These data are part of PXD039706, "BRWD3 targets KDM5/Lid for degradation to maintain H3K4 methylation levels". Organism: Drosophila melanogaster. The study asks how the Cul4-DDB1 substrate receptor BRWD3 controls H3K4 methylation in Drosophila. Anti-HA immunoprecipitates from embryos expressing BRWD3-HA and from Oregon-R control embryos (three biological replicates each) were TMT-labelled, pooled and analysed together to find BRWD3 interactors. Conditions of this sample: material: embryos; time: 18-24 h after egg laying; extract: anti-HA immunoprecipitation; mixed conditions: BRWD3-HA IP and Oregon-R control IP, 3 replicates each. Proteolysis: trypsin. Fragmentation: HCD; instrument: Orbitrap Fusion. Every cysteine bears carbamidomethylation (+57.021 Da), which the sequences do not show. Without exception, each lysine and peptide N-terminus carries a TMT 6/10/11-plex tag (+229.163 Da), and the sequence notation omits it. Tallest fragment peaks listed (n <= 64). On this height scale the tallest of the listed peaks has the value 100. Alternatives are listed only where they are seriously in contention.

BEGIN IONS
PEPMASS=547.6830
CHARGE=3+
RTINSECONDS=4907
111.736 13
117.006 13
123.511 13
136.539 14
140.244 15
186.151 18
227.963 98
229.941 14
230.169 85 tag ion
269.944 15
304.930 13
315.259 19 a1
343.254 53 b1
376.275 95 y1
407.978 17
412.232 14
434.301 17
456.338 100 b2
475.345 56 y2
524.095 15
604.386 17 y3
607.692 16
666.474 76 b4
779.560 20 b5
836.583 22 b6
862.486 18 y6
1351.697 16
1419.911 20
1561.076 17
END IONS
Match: LIPLLGNSEVK [very high]
Modifications: only the fixed ones
Calculated mass: 1640.0278 Da
Explained intensity: 61%
Bonds covered: 8 of 10
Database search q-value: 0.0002
From protein: Karyopherin alpha 3 (Kap-alpha3, O76522)
Precursor neutral mass: 1640.027 Da